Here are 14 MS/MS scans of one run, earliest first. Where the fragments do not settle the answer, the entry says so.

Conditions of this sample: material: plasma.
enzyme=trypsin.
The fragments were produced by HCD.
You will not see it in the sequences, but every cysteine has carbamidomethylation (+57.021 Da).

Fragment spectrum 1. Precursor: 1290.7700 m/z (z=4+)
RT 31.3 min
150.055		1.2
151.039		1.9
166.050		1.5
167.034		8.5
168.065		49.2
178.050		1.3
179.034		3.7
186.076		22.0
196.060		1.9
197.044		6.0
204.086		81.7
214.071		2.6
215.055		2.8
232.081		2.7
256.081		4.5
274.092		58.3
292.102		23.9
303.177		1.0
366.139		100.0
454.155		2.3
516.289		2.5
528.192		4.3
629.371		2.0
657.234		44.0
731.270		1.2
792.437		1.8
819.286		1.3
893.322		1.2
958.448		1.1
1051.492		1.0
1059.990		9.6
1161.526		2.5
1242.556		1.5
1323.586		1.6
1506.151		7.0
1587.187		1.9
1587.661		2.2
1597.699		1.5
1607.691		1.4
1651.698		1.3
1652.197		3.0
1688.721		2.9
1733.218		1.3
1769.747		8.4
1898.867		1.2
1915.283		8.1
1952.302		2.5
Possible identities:
1. QDQCIYNTTYLNVQR plus an N-glycan near 3244 Da; its composition is open	0.90
Identified fragments: 168.07 oxonium HexNAc-2H2O, 186.08 oxonium HexNAc-H2O, 204.09 oxonium HexNAc, 274.09 oxonium NeuAc-H2O, 292.10 oxonium NeuAc, 303.18 y2, 366.14 oxonium HexHexNAc, 516.29 y4, 528.19 oxonium Hex2HexNAc, 629.37 y5, 657.23 oxonium HexHexNAcNeuAc, 792.44 y6, 958.45 Y0^2, 1059.99 Y1^2, 1161.53 Y2^2, 1242.56 Y3^2, 1323.59 Y4^2

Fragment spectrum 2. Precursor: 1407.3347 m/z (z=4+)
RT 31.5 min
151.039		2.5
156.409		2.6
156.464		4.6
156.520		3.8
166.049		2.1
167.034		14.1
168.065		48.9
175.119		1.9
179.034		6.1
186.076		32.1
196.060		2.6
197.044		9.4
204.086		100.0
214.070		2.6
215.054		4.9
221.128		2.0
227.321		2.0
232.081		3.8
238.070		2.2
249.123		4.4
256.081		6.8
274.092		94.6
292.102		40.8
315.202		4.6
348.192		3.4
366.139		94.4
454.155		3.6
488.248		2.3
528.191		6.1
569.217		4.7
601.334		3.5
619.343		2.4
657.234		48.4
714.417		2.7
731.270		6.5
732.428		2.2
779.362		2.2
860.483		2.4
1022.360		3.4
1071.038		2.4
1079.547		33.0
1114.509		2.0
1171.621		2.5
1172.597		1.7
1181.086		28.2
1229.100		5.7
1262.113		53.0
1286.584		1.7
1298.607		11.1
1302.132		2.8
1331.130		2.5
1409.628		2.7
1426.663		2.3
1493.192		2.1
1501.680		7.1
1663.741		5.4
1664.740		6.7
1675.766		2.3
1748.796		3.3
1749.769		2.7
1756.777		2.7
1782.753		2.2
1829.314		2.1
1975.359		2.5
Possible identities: not identified

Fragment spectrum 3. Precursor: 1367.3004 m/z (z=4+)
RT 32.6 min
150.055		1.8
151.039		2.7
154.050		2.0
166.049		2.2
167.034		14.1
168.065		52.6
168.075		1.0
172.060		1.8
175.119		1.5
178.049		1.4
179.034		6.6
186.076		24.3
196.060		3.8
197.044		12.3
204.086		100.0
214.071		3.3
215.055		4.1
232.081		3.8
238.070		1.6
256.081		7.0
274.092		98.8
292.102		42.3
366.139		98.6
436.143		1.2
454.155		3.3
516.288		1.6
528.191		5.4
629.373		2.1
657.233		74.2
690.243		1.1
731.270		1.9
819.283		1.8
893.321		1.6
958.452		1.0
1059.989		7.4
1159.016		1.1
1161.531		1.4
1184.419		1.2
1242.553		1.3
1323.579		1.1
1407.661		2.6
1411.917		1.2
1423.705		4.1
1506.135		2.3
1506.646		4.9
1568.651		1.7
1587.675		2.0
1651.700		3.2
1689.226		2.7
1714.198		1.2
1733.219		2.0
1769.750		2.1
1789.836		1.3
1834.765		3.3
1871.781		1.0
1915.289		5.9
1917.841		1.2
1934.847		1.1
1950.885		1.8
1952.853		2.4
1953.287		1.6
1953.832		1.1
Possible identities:
1. QDQCIYNTTYLNVQR with an N-glycan of about 3550 Da, composition not settled	0.90
Identified fragments: 168.07 oxonium HexNAc-2H2O, 175.12 y1, 186.08 oxonium HexNAc-H2O, 204.09 oxonium HexNAc, 274.09 oxonium NeuAc-H2O, 292.10 oxonium NeuAc, 366.14 oxonium HexHexNAc, 516.29 y4, 528.19 oxonium Hex2HexNAc, 629.37 y5, 657.23 oxonium HexHexNAcNeuAc, 958.45 Y0^2, 1059.99 Y1^2, 1161.53 Y2^2, 1242.55 Y3^2, 1323.58 Y4^2

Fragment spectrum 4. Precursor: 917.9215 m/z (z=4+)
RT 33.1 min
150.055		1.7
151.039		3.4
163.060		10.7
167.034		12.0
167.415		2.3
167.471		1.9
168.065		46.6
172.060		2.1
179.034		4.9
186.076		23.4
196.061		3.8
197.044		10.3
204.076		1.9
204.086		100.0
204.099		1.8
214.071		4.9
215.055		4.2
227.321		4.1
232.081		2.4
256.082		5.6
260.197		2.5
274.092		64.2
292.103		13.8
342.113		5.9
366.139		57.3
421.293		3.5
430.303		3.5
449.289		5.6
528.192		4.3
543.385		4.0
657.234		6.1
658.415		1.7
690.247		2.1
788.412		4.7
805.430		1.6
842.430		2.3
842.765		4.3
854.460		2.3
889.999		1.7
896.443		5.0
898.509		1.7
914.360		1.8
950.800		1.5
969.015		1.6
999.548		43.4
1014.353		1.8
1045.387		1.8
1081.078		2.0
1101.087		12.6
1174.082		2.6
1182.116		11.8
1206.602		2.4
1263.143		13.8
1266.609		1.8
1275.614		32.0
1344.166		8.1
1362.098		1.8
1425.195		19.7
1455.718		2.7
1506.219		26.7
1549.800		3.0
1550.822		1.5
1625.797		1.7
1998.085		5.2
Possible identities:
1. VVLHPN[Glycan:HexNAc3Hex6NeuAc1]YSQVDIGLIK selected as M+1	0.90
Calculated monoisotopic mass: 3666.6544 Da
Identified fragments: 168.07 oxonium HexNAc-2H2O, 186.08 oxonium HexNAc-H2O, 204.09 oxonium HexNAc, 260.20 y2, 274.09 oxonium NeuAc-H2O, 292.10 oxonium NeuAc, 366.14 oxonium HexHexNAc, 421.29 a4, 430.30 y4, 449.29 b4, 528.19 oxonium Hex2HexNAc, 543.39 y5, 657.23 oxonium HexHexNAcNeuAc, 658.42 y6, 788.41 Y3^3, 805.43 b7-H2O, 842.43 Y4^3, 842.77 Y4^3 13C, 896.44 Y5^3, 999.55 Y1^2, 1101.09 Y2^2, 1182.12 Y3^2, 1263.14 Y4^2, 1344.17 Y5^2, 1998.09 Y1

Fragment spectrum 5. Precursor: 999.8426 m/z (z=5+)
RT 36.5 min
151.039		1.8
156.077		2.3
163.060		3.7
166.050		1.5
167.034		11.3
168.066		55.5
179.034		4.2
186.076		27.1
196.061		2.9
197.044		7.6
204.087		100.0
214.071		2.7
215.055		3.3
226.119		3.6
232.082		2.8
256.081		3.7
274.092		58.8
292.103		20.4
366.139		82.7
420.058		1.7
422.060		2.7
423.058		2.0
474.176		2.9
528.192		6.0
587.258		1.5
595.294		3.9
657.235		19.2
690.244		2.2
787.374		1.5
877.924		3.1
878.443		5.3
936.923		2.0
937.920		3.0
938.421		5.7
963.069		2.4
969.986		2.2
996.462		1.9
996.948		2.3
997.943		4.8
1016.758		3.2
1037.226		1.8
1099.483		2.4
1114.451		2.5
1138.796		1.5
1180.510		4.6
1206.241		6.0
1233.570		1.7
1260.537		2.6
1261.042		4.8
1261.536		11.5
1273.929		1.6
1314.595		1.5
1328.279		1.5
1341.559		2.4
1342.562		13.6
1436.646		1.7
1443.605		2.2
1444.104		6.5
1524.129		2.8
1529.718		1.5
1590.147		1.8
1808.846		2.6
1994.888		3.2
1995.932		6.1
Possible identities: unassigned

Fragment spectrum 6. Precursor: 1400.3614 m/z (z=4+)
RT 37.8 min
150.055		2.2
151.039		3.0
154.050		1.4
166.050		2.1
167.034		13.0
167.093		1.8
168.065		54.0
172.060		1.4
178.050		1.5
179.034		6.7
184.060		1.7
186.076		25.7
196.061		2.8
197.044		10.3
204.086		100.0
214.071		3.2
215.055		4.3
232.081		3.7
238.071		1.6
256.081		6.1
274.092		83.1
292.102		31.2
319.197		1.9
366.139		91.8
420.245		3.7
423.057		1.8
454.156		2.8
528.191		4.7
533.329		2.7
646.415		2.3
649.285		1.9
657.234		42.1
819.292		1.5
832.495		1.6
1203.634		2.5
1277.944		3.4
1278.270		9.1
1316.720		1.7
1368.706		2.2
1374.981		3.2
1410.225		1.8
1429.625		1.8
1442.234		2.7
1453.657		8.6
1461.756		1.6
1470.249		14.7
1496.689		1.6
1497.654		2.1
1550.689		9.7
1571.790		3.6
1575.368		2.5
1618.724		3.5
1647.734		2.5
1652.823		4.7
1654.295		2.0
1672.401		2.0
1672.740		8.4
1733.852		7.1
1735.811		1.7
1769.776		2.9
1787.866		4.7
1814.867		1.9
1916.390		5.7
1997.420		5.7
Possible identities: unidentified

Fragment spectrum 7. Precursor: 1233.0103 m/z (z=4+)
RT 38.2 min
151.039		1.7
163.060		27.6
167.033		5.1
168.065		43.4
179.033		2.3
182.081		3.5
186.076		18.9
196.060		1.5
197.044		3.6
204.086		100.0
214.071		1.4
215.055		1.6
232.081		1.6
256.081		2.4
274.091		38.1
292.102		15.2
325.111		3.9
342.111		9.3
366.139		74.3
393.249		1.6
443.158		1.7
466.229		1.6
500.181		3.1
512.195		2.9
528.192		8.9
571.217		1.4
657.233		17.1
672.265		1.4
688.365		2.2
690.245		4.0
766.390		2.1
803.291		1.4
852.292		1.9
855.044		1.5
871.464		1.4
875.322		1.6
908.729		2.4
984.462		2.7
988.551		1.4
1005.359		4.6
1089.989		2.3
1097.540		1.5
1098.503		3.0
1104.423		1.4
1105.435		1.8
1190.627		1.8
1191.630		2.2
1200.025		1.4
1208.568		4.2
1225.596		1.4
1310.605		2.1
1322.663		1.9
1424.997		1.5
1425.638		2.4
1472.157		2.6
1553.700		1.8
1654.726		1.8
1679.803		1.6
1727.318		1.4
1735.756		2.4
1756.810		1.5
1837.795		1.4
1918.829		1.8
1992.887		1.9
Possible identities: no confident match

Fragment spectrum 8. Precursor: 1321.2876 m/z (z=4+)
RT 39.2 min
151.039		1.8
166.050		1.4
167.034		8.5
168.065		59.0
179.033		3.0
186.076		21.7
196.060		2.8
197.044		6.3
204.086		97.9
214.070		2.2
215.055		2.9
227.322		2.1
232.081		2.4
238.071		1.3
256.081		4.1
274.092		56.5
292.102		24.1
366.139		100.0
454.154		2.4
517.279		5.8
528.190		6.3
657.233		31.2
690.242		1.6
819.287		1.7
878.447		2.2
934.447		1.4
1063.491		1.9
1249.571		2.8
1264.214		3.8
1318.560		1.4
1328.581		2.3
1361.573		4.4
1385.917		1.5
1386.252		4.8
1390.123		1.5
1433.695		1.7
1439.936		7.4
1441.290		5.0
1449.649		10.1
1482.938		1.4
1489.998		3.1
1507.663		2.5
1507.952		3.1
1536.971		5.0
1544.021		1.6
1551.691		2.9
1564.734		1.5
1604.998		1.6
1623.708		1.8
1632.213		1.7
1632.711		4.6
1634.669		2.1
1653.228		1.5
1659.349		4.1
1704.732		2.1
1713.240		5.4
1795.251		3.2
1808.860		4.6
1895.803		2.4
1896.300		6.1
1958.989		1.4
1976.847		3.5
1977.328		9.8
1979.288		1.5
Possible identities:
1. ELPGVCNETMMALWEECKPCLK carrying about 2587 Da of N-glycan of unsettled composition	0.90
Identified fragments: 168.07 oxonium HexNAc-2H2O, 186.08 oxonium HexNAc-H2O, 204.09 oxonium HexNAc, 274.09 oxonium NeuAc-H2O, 292.10 oxonium NeuAc, 366.14 oxonium HexHexNAc, 517.28 y4, 528.19 oxonium Hex2HexNAc, 657.23 oxonium HexHexNAcNeuAc, 934.45 y7, 1063.49 y8, 1249.57 y9, 1433.70 y11, 1449.65 Y1^2, 1564.73 y12, 1632.21 Y3^2, 1632.71 b14, 1713.24 Y4^2

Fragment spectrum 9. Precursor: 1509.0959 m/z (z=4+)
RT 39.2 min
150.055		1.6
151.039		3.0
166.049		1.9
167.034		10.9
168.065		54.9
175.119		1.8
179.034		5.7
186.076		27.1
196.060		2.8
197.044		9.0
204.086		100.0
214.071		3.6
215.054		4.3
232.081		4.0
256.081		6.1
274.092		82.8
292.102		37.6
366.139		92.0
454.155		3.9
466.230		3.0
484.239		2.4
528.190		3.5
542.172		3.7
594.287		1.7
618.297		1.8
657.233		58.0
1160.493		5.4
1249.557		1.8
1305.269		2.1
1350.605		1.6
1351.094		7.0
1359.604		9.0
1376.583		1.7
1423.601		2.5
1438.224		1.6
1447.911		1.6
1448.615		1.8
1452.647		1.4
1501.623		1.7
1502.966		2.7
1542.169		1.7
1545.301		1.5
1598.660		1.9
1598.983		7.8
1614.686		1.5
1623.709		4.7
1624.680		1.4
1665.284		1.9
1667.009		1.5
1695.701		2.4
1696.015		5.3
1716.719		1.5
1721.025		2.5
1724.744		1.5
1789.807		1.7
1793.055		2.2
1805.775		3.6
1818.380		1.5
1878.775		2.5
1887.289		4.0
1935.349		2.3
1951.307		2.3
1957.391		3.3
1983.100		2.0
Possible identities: no confident match

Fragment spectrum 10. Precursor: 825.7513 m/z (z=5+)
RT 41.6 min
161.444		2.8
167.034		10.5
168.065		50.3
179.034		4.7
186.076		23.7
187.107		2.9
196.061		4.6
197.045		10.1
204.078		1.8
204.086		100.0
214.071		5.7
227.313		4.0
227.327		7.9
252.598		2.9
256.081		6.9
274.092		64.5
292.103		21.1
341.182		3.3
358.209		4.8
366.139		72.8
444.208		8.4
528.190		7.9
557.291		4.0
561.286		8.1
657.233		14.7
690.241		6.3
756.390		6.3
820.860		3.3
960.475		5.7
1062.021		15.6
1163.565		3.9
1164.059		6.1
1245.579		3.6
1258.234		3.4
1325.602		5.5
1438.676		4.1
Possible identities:
1. SVQEIQATFFYFTPN[Glycan:HexNAc4Hex5NeuAc2]K	0.90
Calculated monoisotopic mass: 4123.7190 Da
Identified fragments: 168.07 oxonium HexNAc-2H2O, 186.08 oxonium HexNAc-H2O, 187.11 b2, 204.09 oxonium HexNAc, 274.09 oxonium NeuAc-H2O, 292.10 oxonium NeuAc, 341.18 y3-NH3, 358.21 y3, 366.14 oxonium HexHexNAc, 444.21 b4, 528.19 oxonium Hex2HexNAc, 557.29 b5, 657.23 oxonium HexHexNAcNeuAc, 756.39 b7, 960.48 Y0^2, 1062.02 Y1^2, 1163.57 Y2^2, 1164.06 Y2^2 13C, 1325.60 Y4^2

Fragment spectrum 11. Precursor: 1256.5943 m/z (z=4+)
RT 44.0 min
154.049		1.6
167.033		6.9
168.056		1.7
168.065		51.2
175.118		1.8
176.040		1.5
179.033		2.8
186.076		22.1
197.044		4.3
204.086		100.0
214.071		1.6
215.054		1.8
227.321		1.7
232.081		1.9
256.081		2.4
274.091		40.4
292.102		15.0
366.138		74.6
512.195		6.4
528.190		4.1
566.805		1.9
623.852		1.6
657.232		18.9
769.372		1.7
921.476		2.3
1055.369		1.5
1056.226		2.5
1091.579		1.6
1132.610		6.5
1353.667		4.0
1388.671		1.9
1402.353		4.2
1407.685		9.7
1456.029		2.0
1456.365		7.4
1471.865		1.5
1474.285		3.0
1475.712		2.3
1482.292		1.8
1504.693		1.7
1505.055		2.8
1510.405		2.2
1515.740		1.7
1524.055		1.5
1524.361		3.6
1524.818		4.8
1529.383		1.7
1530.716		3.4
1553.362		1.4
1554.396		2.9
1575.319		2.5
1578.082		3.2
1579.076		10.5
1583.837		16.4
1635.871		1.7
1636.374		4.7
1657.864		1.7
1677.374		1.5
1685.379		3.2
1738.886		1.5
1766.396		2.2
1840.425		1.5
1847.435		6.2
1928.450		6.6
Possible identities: none found

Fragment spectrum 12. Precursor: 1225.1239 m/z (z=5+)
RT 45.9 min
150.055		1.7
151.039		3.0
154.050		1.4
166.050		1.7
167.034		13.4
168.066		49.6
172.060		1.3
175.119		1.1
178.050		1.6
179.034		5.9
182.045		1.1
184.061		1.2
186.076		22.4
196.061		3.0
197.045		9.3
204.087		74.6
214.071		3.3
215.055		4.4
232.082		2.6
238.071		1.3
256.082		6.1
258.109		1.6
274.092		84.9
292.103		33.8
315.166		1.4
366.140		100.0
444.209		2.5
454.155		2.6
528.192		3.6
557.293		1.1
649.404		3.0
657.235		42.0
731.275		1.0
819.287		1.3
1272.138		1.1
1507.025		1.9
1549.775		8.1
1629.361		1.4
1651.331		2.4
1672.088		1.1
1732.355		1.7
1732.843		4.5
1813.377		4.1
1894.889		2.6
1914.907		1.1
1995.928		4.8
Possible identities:
1. SVQEIQATFFYFTPN[Glycan:HexNAc6Hex7NeuAc3]KTEDTIFLR	0.90
Calculated monoisotopic mass: 6120.5813 Da
Identified fragments: 168.07 oxonium HexNAc-2H2O, 175.12 y1, 186.08 oxonium HexNAc-H2O, 204.09 oxonium HexNAc, 258.11 internal QE, 274.09 oxonium NeuAc-H2O, 292.10 oxonium NeuAc, 315.17 b3, 366.14 oxonium HexHexNAc, 444.21 b4, 528.19 oxonium Hex2HexNAc, 557.29 b5, 649.40 y5, 657.24 oxonium HexHexNAcNeuAc, 1549.78 Y1^2, 1813.38 Y4^2

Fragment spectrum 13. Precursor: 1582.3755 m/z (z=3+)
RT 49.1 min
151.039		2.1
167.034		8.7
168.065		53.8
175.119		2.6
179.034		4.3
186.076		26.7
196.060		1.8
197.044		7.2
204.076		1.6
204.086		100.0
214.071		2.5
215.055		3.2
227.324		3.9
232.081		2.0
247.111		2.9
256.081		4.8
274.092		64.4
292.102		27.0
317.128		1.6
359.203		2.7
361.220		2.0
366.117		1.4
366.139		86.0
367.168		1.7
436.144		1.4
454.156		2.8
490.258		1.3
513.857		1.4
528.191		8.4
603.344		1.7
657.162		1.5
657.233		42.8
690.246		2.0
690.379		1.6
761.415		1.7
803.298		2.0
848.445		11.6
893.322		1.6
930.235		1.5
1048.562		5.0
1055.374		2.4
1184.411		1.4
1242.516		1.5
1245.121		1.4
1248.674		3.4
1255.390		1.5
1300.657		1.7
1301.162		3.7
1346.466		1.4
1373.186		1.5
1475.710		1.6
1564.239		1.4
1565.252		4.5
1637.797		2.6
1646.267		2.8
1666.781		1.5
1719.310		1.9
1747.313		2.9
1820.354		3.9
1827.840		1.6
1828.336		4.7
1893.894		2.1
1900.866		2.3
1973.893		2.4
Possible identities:
1. GCVLLSYLNETVTVSASLESVR with an N-glycan of about 2346 Da, composition not settled, taking the precursor as the M+2 isotope peak	0.90
Identified fragments: 168.07 oxonium HexNAc-2H2O, 175.12 y1, 186.08 oxonium HexNAc-H2O, 204.09 oxonium HexNAc, 317.13 b3, 361.22 y3, 366.14 oxonium HexHexNAc, 490.26 y4, 528.19 oxonium Hex2HexNAc, 603.34 y5, 690.38 y6, 761.42 y7, 848.45 y8, 1048.56 y10, 1248.67 y12, 1300.66 Y1^2, 1301.16 Y1^2 13C, 1564.24 Y4^2

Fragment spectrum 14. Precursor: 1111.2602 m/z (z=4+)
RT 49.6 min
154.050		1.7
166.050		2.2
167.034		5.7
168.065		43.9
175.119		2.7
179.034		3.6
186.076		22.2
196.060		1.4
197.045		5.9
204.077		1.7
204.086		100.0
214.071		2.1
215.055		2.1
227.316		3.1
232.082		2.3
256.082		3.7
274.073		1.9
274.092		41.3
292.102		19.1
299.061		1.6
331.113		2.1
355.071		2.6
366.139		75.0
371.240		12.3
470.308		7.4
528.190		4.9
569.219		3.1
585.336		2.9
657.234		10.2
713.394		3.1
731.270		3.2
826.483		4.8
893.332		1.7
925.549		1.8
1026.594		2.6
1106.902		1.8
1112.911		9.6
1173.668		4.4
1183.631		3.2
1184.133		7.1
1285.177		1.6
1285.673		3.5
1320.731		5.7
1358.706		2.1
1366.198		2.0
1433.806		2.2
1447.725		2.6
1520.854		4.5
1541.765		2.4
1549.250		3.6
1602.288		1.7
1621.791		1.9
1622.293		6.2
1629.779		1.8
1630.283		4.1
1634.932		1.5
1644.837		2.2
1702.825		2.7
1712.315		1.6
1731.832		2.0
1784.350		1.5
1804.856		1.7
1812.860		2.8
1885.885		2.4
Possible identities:
1. VSN[Glycan:HexNAc5Hex6NeuAc1]QTLSLFFTVLQDVPVR	0.90
Calculated monoisotopic mass: 4440.9828 Da
Identified fragments: 168.07 oxonium HexNAc-2H2O, 175.12 y1, 186.08 oxonium HexNAc-H2O, 204.09 oxonium HexNAc, 274.09 oxonium NeuAc-H2O, 292.10 oxonium NeuAc, 366.14 oxonium HexHexNAc, 371.24 y3, 470.31 y4, 528.19 oxonium Hex2HexNAc, 585.34 y5, 657.23 oxonium HexHexNAcNeuAc, 713.39 y6, 826.48 y7, 925.55 y8, 1026.59 y9, 1173.67 y10, 1183.63 Y1^2, 1184.13 Y1^2 13C, 1285.18 Y2^2, 1285.67 Y2^2 13C, 1320.73 y11, 1366.20 Y3^2, 1433.81 y12, 1520.85 y13